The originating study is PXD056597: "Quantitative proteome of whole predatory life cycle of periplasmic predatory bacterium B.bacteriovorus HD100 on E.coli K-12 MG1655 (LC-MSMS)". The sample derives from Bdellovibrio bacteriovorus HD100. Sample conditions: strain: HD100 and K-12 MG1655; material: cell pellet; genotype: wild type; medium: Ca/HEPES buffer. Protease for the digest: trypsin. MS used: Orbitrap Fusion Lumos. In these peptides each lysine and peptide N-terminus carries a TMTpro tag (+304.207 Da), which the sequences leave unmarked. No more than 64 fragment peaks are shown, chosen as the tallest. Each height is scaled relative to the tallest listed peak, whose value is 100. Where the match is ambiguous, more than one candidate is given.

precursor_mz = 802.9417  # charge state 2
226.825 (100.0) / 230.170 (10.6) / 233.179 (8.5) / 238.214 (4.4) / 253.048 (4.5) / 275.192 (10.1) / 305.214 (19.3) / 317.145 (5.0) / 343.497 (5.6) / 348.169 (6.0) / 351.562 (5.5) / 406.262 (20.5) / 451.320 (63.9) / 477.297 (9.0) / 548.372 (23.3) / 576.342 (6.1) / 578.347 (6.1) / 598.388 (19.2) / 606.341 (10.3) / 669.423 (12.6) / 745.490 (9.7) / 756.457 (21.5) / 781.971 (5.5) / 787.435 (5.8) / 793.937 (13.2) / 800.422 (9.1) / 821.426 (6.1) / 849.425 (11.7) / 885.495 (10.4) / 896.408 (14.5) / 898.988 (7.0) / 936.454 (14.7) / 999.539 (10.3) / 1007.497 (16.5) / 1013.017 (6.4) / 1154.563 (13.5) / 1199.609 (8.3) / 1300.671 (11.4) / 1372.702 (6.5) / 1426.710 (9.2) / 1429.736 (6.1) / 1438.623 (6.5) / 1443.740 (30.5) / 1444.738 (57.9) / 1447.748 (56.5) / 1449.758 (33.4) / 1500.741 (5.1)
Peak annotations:
- 451.32: y1
- 598.39: y2
- 669.42: y3
- 756.46: y4
- 885.50: y5
- 999.54: y6
- 1199.61: y8
- 406.26: b1
- 477.30: b2
- 606.34: b3
- 849.43: b5
- 936.45: b6
- 1007.50: b7
- 1154.56: b8
- 578.35: a3
- 821.43: a5
- 793.94: parent-18^2
- 305.21: intact tag
Hits: {"TAENESAFK": "99%"}
Molecular formula: C58[13C]14H115N13[15N]4O23
Theoretical neutral mass: 1603.8703 Da
Precursor mass error: -0.9 ppm
Matched intensity: 38%
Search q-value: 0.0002
Source protein: Putative DNA alkylation repair enzyme (Bd1342, Q6MNB7)
Species: Bdellovibrio bacteriovorus